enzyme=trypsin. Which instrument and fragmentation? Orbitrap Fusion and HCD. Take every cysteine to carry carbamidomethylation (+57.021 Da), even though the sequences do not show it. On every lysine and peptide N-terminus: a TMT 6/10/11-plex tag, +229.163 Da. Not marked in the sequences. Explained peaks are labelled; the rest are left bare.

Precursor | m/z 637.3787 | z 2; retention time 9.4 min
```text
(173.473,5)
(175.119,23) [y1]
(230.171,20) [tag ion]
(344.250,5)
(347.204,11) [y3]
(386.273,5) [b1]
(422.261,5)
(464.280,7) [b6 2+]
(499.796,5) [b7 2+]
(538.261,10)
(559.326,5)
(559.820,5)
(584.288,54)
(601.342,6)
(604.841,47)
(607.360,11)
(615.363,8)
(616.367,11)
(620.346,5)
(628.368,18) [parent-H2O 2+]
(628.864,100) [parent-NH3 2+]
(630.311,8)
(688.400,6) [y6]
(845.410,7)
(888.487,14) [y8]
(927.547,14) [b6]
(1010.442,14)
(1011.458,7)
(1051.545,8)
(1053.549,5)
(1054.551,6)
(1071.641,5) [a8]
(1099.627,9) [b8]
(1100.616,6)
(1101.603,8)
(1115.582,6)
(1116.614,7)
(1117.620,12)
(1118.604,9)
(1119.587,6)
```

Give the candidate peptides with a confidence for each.
RAEVLEATR
Assignment confidence: very likely